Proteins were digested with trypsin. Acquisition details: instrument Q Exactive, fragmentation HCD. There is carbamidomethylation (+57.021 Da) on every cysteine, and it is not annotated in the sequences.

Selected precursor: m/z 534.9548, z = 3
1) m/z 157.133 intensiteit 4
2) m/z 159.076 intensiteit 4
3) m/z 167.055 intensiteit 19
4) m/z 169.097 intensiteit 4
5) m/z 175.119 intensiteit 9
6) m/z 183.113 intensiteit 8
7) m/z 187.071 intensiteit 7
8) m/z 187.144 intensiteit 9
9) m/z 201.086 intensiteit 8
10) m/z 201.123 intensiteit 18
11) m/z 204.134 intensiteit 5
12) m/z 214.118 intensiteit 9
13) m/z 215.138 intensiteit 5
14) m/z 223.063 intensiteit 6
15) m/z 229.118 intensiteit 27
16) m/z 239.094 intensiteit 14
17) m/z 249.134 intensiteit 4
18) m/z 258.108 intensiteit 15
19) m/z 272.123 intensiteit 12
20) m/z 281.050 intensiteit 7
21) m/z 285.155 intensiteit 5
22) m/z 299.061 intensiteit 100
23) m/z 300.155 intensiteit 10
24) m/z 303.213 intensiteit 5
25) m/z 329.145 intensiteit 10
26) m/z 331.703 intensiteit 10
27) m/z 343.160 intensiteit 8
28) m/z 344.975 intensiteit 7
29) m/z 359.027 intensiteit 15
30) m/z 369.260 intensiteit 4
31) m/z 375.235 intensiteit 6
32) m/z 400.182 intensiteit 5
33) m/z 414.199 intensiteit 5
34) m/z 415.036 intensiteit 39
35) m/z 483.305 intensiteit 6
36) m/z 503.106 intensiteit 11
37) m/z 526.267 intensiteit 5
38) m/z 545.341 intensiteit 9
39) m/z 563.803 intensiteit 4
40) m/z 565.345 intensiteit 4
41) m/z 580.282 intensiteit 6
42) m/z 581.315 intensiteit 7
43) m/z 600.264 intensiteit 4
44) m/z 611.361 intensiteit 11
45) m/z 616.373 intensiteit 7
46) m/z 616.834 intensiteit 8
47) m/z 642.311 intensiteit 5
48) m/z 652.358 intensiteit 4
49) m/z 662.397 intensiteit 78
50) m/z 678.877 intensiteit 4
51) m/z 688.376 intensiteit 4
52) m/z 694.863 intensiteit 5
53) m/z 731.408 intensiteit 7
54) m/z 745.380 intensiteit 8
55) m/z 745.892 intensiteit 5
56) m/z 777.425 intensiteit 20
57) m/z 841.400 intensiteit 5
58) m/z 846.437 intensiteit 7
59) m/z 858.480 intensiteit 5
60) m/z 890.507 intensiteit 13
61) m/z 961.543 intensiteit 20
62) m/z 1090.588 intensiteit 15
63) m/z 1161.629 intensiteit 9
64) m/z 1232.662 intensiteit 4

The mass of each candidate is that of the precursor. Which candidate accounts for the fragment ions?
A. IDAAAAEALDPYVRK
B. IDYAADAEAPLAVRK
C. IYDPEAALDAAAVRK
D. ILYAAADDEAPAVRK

IDAAAAEALDPYVRK (A). Matched b and y ions by option: 17 for A, 3 for B, 2 for C and 2 for D.

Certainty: 99%
Interpreted peaks: a2 at 201.12, int. AAA at 214.12, b2 at 229.12, int. DAA at 258.11, int. AAE at 272.12, int. AAAA at 285.16, b3 at 300.16, y2 at 303.21, int. DAAA at 329.15, y5^2 at 331.70, int. AAAE at 343.16, y4 at 565.35, y10^2 at 581.32, y11^2 at 616.83, b7 at 642.31, y12^2 at 652.36, y5 at 662.40, y14^2 at 745.38, y6 at 777.43, y7 at 890.51, y8 at 961.54, y9 at 1090.59, y10 at 1161.63, y11 at 1232.66